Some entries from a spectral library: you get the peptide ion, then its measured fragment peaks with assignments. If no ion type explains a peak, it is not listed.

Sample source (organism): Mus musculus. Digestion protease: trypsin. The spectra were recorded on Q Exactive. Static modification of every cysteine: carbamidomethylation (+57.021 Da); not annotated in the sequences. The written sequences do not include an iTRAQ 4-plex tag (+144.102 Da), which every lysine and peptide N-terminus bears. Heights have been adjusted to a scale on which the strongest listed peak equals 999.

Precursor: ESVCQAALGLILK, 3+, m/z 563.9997
(101.071, 98) imm. Q|(102.055, 105) imm. E|(133.043, 94) imm. C(cam)|
(145.109, 230) tag ion|(291.215, 999) y1|(404.299, 768) y2|
(460.253, 142) b3|(517.383, 226) y3|(687.489, 234) y5|
(748.340, 222) b5|(819.379, 124) b6|(890.420, 219) b7|
(1060.523, 130) b9
Probability correct: 0.99

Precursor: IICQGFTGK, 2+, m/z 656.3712
(101.071, 62) imm. Q|(120.081, 105) imm. F|(133.043, 97) imm. C(cam)|
(145.108, 999) tag ion|(230.198, 260) a1|(258.193, 556) b1|
(274.122, 60) int IC|(289.097, 92) int CQ|(291.215, 736) y1|
(346.118, 130) int CQG|(348.237, 681) y2|(371.278, 202) b2|
(449.284, 688) y3|(503.312, 104) a3|(531.310, 109) b3|
(596.353, 201) y4|(653.375, 686) y5|(659.368, 112) b4|
(716.388, 123) b5|(763.421, 94) y6-H2O|(764.407, 293) y6-NH3|
(781.434, 188) y6|(923.448, 60) y7-H2O|(924.435, 84) y7-NH3|
(941.464, 606) y7|(1054.549, 421) y8
Probability correct: 0.99

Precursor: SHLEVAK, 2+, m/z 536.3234
(110.071, 359) imm. H|(145.108, 713) tag ion|(232.140, 152) b1|
(291.215, 999) y1|(362.252, 371) y2|(369.200, 131) b2|
(461.319, 238) y3|(527.810, 96) parent-NH3++|(572.354, 87) y4-H2O|
(590.364, 282) y4|(611.324, 102) b4|(703.447, 278) y5|
(840.505, 81) y6
Probability correct: 0.99

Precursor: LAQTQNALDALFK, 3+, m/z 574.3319
(101.071, 45) imm. Q|(120.081, 75) imm. F|(145.108, 86) tag ion|
(157.134, 76) int AL-CO|(158.092, 48) int NA-CO|(159.076, 34) int DA-CO|
(185.128, 40) int AL|(186.087, 48) int NA|(187.071, 48) int DA|
(212.103, 29) int QT-H2O|(229.118, 63) int LD|(230.113, 39) int QT|
(243.109, 36) int QN|(258.193, 65) b1|(291.214, 586) y1|
(300.155, 132) int ALD|(329.230, 95) b2|(429.294, 54) a3|
(438.283, 999) y2|(457.289, 397) b3|(540.327, 180) b4-H2O|
(551.368, 295) y3|(558.337, 152) b4|(622.405, 337) y4|
(658.401, 40) a5|(668.385, 74) b5-H2O|(686.396, 303) b5|
(737.432, 480) y5|(772.442, 39) a6|(783.412, 42) b6-NH3|
(800.438, 344) b6|(850.516, 158) y6|(854.450, 53) b7-NH3|
(871.476, 361) b7|(1035.592, 29) y8|(1099.588, 64) b9
Probability correct: 0.99

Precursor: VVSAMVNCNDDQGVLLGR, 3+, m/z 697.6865
(101.071, 58) imm. Q|(104.053, 73) imm. M|(133.043, 149) imm. C(cam)|
(145.109, 222) tag ion|(158.092, 85) y1-NH3|(175.119, 318) y1|
(215.114, 92) y2-NH3|(216.182, 52) a1|(232.140, 524) y2|
(244.177, 139) b1|(270.181, 55) int GVL|(275.081, 117) int NC|
(328.197, 61) y3-NH3|(343.246, 184) b2|(345.224, 312) y3|
(412.268, 173) b3-H2O|(430.278, 270) b3|(458.309, 562) y4|
(473.321, 65) a4|(483.305, 691) b4-H2O|(501.316, 999) b4|
(557.378, 121) y5|(604.363, 117) a5|(614.399, 492) y6|
(632.357, 866) b5|(725.432, 222) y7-NH3|(731.425, 256) b6|
(742.458, 352) y7|(845.470, 106) b7|(857.485, 240) y8|
(972.512, 198) y9|(1086.554, 196) y10|(1246.595, 82) y11
Probability correct: 0.99